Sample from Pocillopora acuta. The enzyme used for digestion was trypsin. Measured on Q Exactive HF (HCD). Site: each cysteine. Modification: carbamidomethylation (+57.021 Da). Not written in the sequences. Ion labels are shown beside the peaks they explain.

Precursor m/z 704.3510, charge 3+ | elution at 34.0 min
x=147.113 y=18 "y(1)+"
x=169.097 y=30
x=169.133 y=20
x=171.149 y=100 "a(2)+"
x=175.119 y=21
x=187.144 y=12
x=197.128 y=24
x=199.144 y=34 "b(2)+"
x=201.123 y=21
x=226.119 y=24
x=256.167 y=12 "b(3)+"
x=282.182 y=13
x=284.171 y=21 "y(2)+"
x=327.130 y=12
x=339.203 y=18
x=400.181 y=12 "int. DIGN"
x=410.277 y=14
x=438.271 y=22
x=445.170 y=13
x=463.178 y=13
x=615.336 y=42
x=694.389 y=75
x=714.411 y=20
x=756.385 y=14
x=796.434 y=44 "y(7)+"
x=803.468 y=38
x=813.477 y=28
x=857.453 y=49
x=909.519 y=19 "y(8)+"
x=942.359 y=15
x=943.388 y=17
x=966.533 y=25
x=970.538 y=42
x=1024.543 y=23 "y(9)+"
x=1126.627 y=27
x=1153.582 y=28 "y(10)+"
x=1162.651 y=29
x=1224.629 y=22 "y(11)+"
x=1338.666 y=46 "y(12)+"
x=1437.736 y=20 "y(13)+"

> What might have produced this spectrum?
VVGESAMVNAEDIGNEVIHK
Est. probability: 99%
Probable co-eluting peptide: PAIGVIYPPPEVR/2 at m/z 704.40, with b(2)+ 169.097, y(1)+ 175.119, b(3)+ 282.182, b(4)+ 339.203, b(5)+ 438.271, y(6)+ 694.389, y(7)+ 857.453, y(8)+ 970.538, y(10)+ 1126.627